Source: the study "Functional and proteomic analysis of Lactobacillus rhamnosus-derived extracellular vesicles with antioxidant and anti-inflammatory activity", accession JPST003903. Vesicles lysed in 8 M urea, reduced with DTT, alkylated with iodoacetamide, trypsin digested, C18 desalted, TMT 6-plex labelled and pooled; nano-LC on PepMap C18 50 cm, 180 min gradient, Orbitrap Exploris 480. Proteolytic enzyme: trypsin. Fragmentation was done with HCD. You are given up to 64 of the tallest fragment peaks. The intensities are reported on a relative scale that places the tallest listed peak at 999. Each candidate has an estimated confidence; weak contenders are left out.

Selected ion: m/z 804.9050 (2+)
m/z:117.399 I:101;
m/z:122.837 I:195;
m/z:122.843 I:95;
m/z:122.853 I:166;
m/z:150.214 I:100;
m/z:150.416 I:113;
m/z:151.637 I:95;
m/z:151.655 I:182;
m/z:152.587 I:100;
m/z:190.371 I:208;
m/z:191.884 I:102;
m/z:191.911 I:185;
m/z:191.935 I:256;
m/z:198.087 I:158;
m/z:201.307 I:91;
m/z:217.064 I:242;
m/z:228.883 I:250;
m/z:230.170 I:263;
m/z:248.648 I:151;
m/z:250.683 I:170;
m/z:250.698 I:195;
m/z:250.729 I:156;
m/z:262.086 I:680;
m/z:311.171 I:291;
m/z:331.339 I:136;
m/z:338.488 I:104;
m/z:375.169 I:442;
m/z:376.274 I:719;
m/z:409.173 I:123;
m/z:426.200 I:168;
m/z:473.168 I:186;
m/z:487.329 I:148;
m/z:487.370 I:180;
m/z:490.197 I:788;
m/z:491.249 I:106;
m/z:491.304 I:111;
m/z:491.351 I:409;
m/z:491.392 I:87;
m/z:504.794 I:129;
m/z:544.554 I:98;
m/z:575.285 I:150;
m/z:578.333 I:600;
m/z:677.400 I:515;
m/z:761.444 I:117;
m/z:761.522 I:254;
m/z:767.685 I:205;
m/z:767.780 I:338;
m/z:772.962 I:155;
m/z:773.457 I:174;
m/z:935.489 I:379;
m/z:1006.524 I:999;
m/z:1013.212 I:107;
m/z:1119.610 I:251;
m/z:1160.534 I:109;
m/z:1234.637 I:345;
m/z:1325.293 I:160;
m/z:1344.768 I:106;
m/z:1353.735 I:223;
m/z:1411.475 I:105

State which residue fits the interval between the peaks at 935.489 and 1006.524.
Observed difference: 71.035. Matching residue: alanine (A). Residue mass: 71.037.

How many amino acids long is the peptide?
Its length is 12 residues.

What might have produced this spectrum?
1. M(ox)NLDIAEEVSDK(tmt), 99%

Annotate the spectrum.
198.09 b2-CH4SO, 230.17 cleaved tag, 262.09 b2, 311.17 b3-CH4SO, 375.17 b3, 376.27 y1, 426.20 b4-CH4SO, 473.17 b4-NH3, 490.20 b4, 491.30 y2, 578.33 y3, 677.40 y4, 935.49 y6, 1006.52 y7, 1119.61 y8, 1234.64 y9

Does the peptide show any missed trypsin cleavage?
It has none.

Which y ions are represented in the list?
y1, y2, y3, y4, y6, y7, y8 and y9.

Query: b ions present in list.
b2, b3 and b4.